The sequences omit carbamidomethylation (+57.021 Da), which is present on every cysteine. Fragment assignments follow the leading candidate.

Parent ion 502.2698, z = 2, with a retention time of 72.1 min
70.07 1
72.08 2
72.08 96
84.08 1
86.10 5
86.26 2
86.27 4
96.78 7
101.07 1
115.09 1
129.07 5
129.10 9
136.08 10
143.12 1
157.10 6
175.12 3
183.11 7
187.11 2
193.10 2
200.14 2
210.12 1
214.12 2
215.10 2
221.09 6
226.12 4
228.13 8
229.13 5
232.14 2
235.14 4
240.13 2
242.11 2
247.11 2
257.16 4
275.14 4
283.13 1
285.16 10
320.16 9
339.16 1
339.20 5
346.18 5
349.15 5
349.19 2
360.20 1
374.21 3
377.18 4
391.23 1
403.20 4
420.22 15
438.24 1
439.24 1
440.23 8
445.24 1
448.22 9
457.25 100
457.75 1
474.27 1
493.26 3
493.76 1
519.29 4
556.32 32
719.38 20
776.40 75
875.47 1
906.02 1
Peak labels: 175.12 is y1 +R, 232.14 is y2 +G, 360.20 is y3 +Q, 457.25 is y4 +P, 556.32 is y5 +V, 719.38 is y6 +Y, 776.40 is y7 +G, 875.47 is y8 +V, 438.24 is y8++, 129.07 is b2 +AG, 228.13 is b3 +V, 285.16 is b4 +G, 448.22 is b5 +Y, 439.24 is y4-H2O, 440.23 is y4-NH3, 210.12 is b3-H2O, 101.07 is a2, 200.14 is a3, 257.16 is a4, 420.22 is a5, 493.26 is prec-H2O++, 493.76 is prec-NH3++, 129.10 is int(GV-CO), 157.10 is int(GV), 193.10 is int(GY-CO), 214.12 is int(GVG), 221.09 is int(GY), 226.12 is int(PQ), 320.16 is int(VGY), 377.18 is int(GVGY), 70.07 is imm. P, 72.08 is imm. V, 136.08 is imm. Y
Best match: AGVGYVPQGR (99%)
Modifications: none | Elemental formula: C44H70N14O13 | Calculated monoisotopic mass: 1002.5247 Da | Intensity explained: 84% | Bond coverage: 8 of 9 | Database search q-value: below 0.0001 | Measured neutral mass: 1002.525 Da | Residues whose order the peaks leave open: A1-G2

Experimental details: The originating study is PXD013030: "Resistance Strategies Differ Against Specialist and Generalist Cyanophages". Protease used: trypsin. Recorded with HCD fragmentation (instrument: Q Exactive).